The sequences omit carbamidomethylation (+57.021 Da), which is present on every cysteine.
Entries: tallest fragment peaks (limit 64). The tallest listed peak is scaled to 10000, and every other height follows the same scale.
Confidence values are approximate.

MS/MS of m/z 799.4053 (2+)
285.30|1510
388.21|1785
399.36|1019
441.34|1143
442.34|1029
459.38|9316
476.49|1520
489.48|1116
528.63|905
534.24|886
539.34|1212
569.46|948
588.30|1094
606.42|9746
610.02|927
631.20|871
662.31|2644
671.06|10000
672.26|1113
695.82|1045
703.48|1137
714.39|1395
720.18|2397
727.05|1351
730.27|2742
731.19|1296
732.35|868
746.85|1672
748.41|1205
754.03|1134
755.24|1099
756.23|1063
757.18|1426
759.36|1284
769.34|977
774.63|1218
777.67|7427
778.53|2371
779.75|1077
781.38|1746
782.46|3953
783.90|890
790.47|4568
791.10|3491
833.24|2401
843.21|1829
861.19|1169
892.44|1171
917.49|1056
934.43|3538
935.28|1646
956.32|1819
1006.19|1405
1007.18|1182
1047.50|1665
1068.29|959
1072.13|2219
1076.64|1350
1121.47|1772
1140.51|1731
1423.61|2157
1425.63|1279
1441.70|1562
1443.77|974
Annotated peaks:
y(3) 459.38
y(7)^2+ 476.49
y(9)^2+ 606.42
y(10)^2+ 671.06
b(5) 534.24
b(7) 748.41
b(12) 1423.61
y(3)-H2O 441.34
y(7)-NH3 934.43
b(7)-H2O 730.27
b(10)-H2O 1121.47
prec-H2O^2+ 790.47
b(7)-H2O isotope 731.19
y(7)-NH3 isotope 935.28
Rank 1: GAEEFLTLYDQRR
Estimated probability: 99%
Other candidates: -
Modifications: none
Calculated monoisotopic mass: 1596.7896 Da
Precursor error: +4.0 ppm
Intensity explained: 39%
Cleavages seen: 7 of 12
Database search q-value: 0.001
Protein match: DM10 domain-containing protein (Tb11.47.0006, Q387A9)
Organism: Trypanosoma brucei
Precursor neutral mass: 1596.796 Da
Residues whose order the peaks leave open: G1-E3, L8-D10, Q11-R12

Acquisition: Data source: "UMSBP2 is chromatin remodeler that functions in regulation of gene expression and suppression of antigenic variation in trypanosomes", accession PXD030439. The analysed material came from Trypanosoma brucei. Experimental condition: material: cell lysate; treatment: affinity pull-down with TbUMSBP2 bait; extract: high-salt eluate, SDS-PAGE gel band, tryptic digest. For digestion, trypsin was used. Which instrument and fragmentation? LTQ Orbitrap and CID. Fragment tolerance: 0.5 m/z.